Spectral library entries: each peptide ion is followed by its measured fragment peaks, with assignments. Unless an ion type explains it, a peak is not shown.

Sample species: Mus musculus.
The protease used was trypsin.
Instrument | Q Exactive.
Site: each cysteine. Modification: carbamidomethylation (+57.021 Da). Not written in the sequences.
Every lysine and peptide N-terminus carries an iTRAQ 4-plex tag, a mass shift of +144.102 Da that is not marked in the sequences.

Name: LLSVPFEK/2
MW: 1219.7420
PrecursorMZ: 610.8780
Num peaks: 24
120.081 5 imm. F
145.108 19 intact tag
217.133 3 internal-PF-28
230.198 7 a1
245.128 3 internal-PF
258.193 15 b1
291.215 31 y1
343.282 1 a2
371.277 9 b2
374.172 3 internal-PFE
402.246 6 y2-18
420.257 18 y2
430.315 3 a3
440.299 33 b3-18
458.309 18 b3
529.383 4 a4
539.367 16 b4-18
557.379 3 b4
567.326 11 y3
646.366 3 y4-18
664.379 100 y4
763.447 8 y5
850.479 11 y6
963.561 9 y7
Confidence: 99%

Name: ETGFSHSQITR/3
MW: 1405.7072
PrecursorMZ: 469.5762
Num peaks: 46
110.071 100 imm. H
112.087 4 imm. R-17
120.081 33 imm. F
145.108 22 intact tag
158.092 11 y1-17
175.119 47 y1
197.103 7 internal-SH-28
207.087 3 internal-SH-18
215.139 3 internal-IT
216.098 21 internal-SQ
225.098 9 internal-SH
246.156 10 a1
259.140 11 y2-17
274.152 17 b1
276.166 10 y2
329.181 4 internal-SQI
362.199 9 y6-18^2
371.204 7 y6^2
372.224 4 y3-17
375.200 6 b2
389.251 14 y3
393.190 3 b6-18^2
402.194 6 b6^2
405.715 3 y7-18^2
414.210 3 b3-18
432.221 29 b3
436.705 5 b7-18^2
445.712 4 b7^2
463.573 4 p-18^3
499.298 4 y4-18
500.282 9 y4-17
500.734 4 b8-18^2
509.739 3 b8^2
517.309 22 y4
551.295 31 a4
579.290 27 b4
586.332 6 y5-18
587.316 4 y5-17
604.341 82 y5
638.327 9 a5
648.311 31 b5-18
666.321 22 b5
723.389 4 y6-18
741.401 11 y6
810.422 4 y7-18
828.434 8 y7
Confidence: 99%

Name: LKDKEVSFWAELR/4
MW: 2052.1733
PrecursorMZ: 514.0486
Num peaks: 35
120.081 36 imm. F
145.109 8 intact tag
158.092 9 y1-17
159.092 100 imm. W
175.119 29 y1
201.087 6 internal-AE
258.193 3 b1
271.176 14 y2-17
288.203 70 y2
306.543 3 b4^3
323.212 19 b3^2
329.171 10 y5-17^2
349.557 40 b5^3
382.579 15 b6^3
387.166 3 internal-WAE
399.234 4 y3-18
411.590 21 b7^3
417.245 29 y3
459.311 8 b4^2
460.614 4 b8^3
471.256 4 y4-17
488.282 96 y4
501.316 8 internal-KEV
523.832 38 b5^2
573.366 28 b6^2
607.877 60 b7-18^2
616.883 31 b7^2
645.419 16 b3
657.335 3 y5-17
674.362 49 y5
681.413 13 b8-18^2
690.418 15 b8^2
704.889 4 y10^2
821.430 11 y6
908.462 11 y7
Confidence: 99%

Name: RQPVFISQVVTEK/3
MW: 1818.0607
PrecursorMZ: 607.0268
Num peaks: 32
101.071 12 imm. Q
120.081 31 imm. F
145.109 100 intact tag
183.112 6 internal-IS-18
201.123 7 internal-IS
216.098 20 internal-SQ
291.215 92 y1
313.199 40 b4^2
315.166 6 internal-SQV
386.733 65 b5^2
402.246 15 y2-18
420.257 31 y2
443.274 25 b6^2
477.785 27 b7-18^2
486.792 16 b7^2
521.306 88 y3
541.816 28 b8-18^2
550.820 32 b8^2
597.396 12 a4
620.374 71 y4
625.391 24 b4
719.443 23 y5
744.464 20 a5
772.459 64 b5
830.474 10 y6-17
857.550 19 a6
885.543 16 b6
944.581 6 a7
954.568 20 b7-18
972.578 12 b7
1072.639 16 a8
1100.634 25 b8
Confidence: 99%